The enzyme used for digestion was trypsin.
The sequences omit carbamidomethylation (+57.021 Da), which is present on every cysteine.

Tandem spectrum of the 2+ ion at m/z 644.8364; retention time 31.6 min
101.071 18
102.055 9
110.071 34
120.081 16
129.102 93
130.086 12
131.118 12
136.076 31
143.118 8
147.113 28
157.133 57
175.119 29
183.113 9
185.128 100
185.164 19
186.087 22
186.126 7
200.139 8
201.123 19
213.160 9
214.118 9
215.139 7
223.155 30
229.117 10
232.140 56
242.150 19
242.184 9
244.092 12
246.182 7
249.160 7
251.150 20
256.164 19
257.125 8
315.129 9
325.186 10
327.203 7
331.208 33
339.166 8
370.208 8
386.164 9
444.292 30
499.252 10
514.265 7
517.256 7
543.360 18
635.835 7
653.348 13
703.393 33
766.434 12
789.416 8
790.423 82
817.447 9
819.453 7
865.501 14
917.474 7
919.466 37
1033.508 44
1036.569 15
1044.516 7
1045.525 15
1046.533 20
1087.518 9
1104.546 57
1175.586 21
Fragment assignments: 175.119 is y1 | 232.140 is y2 | 331.208 is y3 | 444.292 is y4 | 543.360 is y5 | 703.393 is y6 | 790.423 is y7 | 919.466 is y8 | 1033.508 is y9 | 517.256 is y9^2+ | 1104.546 is y10 | 1175.586 is y11 | 185.128 is b2 | 256.164 is b3 | 370.208 is b4 | 499.252 is b5 | 1087.518 is y10-17 | 157.133 is a2 | 635.835 is prec-18^2+ | 185.164 is internal VI-28 | 186.087 is internal AN | 213.160 is internal VI | 244.092 is internal NE | 257.125 is internal AAN | 315.129 is internal ANE | 386.164 is internal AANE | 102.055 is immonium E
Top hit: IAANESCVIVGR
Posterior probability: 99%
Other contenders: nothing close
Modifications: only the fixed ones
Calculated monoisotopic mass: 1287.6605 Da
Cleavages seen: 11 of 11
Measured neutral mass: 1287.658 Da
Order taken from the database: none